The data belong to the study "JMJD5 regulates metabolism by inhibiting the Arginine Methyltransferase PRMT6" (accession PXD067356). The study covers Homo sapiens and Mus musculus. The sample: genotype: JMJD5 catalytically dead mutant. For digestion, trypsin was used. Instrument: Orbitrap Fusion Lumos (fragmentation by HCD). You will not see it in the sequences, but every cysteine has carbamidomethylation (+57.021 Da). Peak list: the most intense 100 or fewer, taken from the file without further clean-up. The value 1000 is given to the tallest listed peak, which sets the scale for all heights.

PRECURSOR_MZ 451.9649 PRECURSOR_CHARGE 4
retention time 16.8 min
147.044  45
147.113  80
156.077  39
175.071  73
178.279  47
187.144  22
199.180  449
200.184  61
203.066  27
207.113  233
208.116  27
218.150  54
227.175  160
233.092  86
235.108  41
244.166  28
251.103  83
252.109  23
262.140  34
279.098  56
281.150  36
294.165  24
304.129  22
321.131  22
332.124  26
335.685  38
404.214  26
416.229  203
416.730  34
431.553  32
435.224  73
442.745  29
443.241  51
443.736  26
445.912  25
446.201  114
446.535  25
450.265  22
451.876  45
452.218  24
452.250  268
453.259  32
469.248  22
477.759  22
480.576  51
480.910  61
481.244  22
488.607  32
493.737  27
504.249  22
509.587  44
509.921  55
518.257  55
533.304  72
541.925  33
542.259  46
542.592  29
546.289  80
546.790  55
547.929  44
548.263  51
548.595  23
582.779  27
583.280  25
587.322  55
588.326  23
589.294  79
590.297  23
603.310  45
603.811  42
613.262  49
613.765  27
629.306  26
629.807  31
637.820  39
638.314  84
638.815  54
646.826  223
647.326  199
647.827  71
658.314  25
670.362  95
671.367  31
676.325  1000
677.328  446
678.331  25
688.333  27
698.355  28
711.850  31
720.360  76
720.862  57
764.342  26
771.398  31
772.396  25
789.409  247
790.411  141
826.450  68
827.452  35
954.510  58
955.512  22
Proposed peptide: YDSFSNHQGVHTREK, probability 99%
Modifications: none | Chemical formula: C77H113N25O26 | Monoisotopic mass: 1803.8289 Da | Matched intensity: 29% | Cleavages seen: 11 of 14 | Source protein: Zinc finger protein 552 (ZNF552, Q9H707) | Taxon: Homo sapiens | Precursor neutral mass: 1803.830 Da | Order not fixed by the main ion series: G9-V10, T12-E14
Peak labels:
* 147.113 = y1
* 251.103 = a2
* 252.109 = a2 isotope
* 279.098 = b2
* 335.685 = y5 2+
* 431.553 = y11 3+
* 469.248 = y8-NH3 2+
* 477.759 = y8 2+
* 480.576 = y12 3+
* 480.910 = y12 3+ isotope
* 481.244 = y12 3+ 2nd isotope
* 509.587 = y13 3+
* 509.921 = y13 3+ isotope
* 533.304 = y4
* 546.289 = y9 2+
* 546.790 = y9 2+ isotope
* 547.929 = y14 3+
* 548.263 = y14 3+ isotope
* 548.595 = y14 3+ 2nd isotope
* 603.310 = y10 2+
* 603.811 = y10 2+ isotope
* 637.820 = y11-H2O 2+
* 638.314 = y11-NH3 2+
* 638.815 = y11-NH3 2+ isotope
* 646.826 = y11 2+
* 647.326 = y11 2+ isotope
* 647.827 = y11 2+ 2nd isotope
* 670.362 = y5
* 671.367 = y5 isotope
* 711.850 = y12-NH3 2+
* 720.360 = y12 2+
* 720.862 = y12 2+ isotope
* 826.450 = y7
* 827.452 = y7 isotope
* 954.510 = y8
* 955.512 = y8 isotope